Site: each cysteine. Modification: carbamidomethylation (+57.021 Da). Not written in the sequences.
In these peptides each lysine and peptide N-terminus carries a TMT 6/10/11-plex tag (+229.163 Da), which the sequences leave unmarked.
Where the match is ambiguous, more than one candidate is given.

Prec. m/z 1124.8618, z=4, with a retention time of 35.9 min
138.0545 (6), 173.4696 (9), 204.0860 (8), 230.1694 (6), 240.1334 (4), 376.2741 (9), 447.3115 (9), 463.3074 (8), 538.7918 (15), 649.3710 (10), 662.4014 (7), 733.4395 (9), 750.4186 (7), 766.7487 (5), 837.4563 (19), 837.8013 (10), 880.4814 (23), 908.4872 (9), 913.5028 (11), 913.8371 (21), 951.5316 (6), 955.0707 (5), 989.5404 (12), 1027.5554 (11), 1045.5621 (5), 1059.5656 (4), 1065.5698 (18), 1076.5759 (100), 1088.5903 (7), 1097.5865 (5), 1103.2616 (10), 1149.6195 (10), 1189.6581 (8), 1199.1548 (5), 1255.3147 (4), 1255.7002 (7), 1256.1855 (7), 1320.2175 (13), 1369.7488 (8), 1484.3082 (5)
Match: HKIEDELEKVCNDVLEVLDNNLIPAASTGESK [99%]
Mods: only the fixed ones; Monoisotopic mass: 4495.4291 Da; Mass error: -2.5 ppm; Share of listed intensity explained: 78%; Taxon: Chaetomium thermophilum; Precursor neutral mass: 4495.418 Da
Fragment matches: intact tag at 230.1694; PAA internal at 240.1334; y(1) at 376.2741; y(2) at 463.3074; y(9)^2 at 538.7918; y(4) at 649.3710; y(5) at 750.4186; b(13)^3 at 766.7487; y(6) at 837.4563; b(16)^3 at 880.4814; y(7) at 908.4872; b(17)^3 at 913.5028; b(17)^3 13C at 913.8371; b(10)^2 at 955.0707; b(19)^3 at 989.5404; b(20)^3 at 1027.5554; b(21)^3 at 1065.5698; y(9) at 1076.5759; b(22)^3 at 1103.2616; b(13)^2 at 1149.6195; y(10) at 1189.6581; b(14)^2 at 1199.1548; b(15)^2 at 1255.7002; b(16)^2 at 1320.2175; b(17)^2 at 1369.7488

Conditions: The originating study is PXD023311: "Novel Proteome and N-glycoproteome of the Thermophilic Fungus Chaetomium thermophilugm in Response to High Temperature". The sample was obtained from Thermochaetoides thermophila. Sample conditions: strain: CGMCC 3.17990; material: mycelium; medium: CCM medium; time: 3 days growth; temperature: 30, 50 and 55 °C mixed in one TMT set; fraction: 18. The peptides come from proteins digested with trypsin. Measured on Q Exactive Plus (HCD).